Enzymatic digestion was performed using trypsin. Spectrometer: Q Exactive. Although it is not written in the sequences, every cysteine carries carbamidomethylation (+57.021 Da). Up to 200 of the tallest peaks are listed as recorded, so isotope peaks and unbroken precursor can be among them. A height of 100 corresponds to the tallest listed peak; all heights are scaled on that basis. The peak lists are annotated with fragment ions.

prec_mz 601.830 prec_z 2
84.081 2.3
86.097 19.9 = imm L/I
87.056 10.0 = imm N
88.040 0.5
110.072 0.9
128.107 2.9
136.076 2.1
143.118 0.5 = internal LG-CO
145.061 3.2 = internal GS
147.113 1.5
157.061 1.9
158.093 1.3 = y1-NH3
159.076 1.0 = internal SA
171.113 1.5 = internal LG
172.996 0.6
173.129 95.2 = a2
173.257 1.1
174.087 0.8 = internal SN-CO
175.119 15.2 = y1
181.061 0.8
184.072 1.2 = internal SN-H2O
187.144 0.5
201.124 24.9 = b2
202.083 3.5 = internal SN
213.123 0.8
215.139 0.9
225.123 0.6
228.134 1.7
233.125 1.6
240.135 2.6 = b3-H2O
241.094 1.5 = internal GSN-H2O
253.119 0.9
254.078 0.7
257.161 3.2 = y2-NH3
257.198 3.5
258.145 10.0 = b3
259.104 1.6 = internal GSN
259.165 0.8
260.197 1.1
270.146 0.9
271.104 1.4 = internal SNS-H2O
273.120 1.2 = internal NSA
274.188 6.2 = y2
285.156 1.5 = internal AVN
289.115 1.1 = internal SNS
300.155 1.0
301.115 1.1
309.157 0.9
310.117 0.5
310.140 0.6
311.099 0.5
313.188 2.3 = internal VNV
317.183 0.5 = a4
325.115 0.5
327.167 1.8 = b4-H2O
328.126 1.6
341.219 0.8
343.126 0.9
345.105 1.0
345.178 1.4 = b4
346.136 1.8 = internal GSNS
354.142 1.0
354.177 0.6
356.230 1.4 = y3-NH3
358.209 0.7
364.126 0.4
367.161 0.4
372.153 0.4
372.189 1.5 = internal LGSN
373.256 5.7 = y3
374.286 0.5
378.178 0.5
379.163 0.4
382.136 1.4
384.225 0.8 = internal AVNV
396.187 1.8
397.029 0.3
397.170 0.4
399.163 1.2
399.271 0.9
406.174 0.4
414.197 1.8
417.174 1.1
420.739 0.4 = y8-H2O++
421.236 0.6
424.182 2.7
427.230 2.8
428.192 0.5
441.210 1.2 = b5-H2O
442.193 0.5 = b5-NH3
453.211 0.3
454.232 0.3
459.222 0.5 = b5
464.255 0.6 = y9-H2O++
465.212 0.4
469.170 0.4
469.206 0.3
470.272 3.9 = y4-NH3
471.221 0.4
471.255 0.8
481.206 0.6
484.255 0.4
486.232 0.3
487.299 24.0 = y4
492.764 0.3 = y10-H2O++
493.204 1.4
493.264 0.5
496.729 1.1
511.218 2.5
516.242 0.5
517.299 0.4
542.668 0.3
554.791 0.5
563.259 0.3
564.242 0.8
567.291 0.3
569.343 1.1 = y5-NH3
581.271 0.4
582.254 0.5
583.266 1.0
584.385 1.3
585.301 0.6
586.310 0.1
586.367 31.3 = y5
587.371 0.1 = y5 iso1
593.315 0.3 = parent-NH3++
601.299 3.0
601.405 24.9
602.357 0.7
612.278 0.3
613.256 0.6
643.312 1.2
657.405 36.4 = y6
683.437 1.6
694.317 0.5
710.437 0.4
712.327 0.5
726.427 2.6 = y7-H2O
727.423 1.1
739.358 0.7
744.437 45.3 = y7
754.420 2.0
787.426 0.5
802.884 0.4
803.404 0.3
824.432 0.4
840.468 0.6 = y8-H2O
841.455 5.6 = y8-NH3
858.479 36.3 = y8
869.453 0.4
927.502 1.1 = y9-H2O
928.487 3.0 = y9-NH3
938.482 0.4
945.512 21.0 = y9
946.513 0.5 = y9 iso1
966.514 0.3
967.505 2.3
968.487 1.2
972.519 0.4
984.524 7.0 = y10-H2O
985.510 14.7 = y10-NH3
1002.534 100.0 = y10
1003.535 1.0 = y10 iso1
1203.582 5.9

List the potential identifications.
1. SLGSNSAVNVVR (99%)

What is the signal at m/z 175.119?
You are looking at y1 at m/z 175.119, which corresponds to the last residue (R), charge 1+.

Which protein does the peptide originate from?
Small ribosomal subunit protein uS5 (rpsE, A0AAE6M9H1, Treponema phagedenis), residues 133 to 144; it is shared, with other genes numbering 2.

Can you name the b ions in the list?
b2, b3, b4 and b5.

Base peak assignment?
Ion: y10. m/z: 1002.534. Corresponds to the last 10 residues (GSNSAVNVVR), charge 1+.